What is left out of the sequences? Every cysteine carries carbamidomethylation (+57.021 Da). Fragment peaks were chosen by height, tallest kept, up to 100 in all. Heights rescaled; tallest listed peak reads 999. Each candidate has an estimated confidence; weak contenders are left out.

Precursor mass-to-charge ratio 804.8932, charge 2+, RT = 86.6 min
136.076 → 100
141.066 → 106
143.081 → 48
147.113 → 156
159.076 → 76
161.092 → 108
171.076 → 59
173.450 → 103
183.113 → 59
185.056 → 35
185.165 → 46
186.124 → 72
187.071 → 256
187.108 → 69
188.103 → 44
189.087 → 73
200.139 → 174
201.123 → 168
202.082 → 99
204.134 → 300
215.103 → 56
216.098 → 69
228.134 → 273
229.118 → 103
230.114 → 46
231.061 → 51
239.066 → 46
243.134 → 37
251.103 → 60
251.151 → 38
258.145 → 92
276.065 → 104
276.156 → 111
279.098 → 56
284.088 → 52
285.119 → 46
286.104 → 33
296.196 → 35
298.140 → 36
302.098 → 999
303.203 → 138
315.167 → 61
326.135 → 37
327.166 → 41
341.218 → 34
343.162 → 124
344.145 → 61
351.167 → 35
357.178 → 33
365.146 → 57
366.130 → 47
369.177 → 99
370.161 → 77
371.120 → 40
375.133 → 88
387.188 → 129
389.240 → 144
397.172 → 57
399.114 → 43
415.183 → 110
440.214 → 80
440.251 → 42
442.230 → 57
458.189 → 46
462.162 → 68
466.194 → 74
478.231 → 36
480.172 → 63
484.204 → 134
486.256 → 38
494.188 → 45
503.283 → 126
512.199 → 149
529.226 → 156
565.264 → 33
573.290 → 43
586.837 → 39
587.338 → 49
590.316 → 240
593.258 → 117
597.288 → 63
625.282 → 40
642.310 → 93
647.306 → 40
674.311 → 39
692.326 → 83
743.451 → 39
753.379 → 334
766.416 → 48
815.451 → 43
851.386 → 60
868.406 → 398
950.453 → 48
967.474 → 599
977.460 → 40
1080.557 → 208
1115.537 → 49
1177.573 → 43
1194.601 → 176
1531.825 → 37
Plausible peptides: {"ADDLNIVDYSNLEK": "near certain"}
Monoisotopic mass: 1607.7679 Da
Error: +2.5 ppm
Explained intensity: 68%
Backbone bonds with an ion: 12 of 13
Protein match: Amidinotransferase (HMPREF0397_0388, D5RB03)
Residues: 120-133
Protein's organism: Fusobacterium nucleatum
Neutral mass: 1607.772 Da
Ion assignments: 147.113 y1; 276.156 y2; 389.240 y3; 503.283 y4; 590.316 y5; 753.379 y6; 868.406 y7; 967.474 y8; 1080.557 y9; 1194.601 y10; 187.071 b2; 302.098 b3; 415.183 b4; 529.226 b5; 642.310 b6; 258.145 y2-18; 486.256 y4-17; 573.290 y5-17; 851.386 y7-17; 950.453 y8-17; 1177.573 y10-17; 284.088 b3-18; 397.172 b4-18; 512.199 b5-17; 625.282 b6-17; 159.076 a2; 387.188 a4; 187.108 internal-VD-28; 200.139 internal-LN-28; 201.123 internal-DL-28; 202.082 internal-SN; 215.103 internal-VD; 228.134 internal-LN; 229.118 internal-DL; 231.061 internal-DD; 243.134 internal-LE; 251.103 internal-YS; 279.098 internal-DY; 315.167 internal-SNL; 341.218 internal-LNI; 343.162 internal-DLN; 344.145 internal-DDL; 357.178 internal-NLE; 365.146 internal-YSN; 366.130 internal-DYS; 442.230 internal-NIVD; 458.189 internal-DDLN; 478.231 internal-YSNL; 480.172 internal-DYSN; 136.076 immonium Y

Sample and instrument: Organism: Fusobacterium nucleatum subsp. nucleatum ATCC 23726. Digestion: trypsin. The instrument in this experiment was Orbitrap Fusion; ions were fragmented by HCD.